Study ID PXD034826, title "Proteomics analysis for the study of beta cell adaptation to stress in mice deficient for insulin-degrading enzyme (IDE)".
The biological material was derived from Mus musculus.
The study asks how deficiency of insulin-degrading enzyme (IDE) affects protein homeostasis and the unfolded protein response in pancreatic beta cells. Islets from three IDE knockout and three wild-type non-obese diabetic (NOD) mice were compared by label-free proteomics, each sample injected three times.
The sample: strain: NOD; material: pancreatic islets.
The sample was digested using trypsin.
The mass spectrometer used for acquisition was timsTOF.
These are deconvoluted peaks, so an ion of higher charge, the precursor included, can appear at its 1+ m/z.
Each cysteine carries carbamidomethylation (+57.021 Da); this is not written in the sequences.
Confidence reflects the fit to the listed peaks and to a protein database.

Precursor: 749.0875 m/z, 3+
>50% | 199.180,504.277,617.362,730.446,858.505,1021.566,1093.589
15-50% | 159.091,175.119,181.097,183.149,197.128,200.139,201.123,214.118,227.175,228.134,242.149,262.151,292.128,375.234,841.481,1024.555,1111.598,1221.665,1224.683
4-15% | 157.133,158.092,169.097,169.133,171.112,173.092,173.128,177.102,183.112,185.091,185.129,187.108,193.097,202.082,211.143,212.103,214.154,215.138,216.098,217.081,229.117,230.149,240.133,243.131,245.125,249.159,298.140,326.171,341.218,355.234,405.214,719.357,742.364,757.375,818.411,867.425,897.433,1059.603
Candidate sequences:
- LLQKPLDSQ(deam)SIYQLIEISR (0.85)
- LLQ(deam)KPLDSQSIYQLIEISR (0.05)
The site of the modification is ambiguous.
Mods: deamidation on Q9
Calculated monoisotopic mass: 2244.2365 Da
Cleavages seen: 11 of 18
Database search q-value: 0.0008
Protein's organism: Mus musculus
Neutral mass: 2244.241 Da
Fragment assignments, assuming the first:
158.092  y1-NH3
173.128  SI-CO internal
175.119  y1
183.112  SI-H2O internal
183.149  PL-CO internal
199.180  a2
201.123  SI internal
211.143  PL internal
214.154  LQ-CO internal
215.138  IE-CO internal
217.081  SQ(deam) internal
227.175  b2
229.117  LD internal
242.149  LQ internal
243.131  IE internal
245.125  y2-NH3
262.151  y2
292.128  YQ internal
326.171  PLD internal
355.234  b3
375.234  y3
405.214  IYQ internal
504.277  y4
617.362  y5
730.446  y6
841.481  y7-NH3
858.505  y7
1021.566  y8
1093.589  b10-H2O
1111.598  b10
1224.683  b11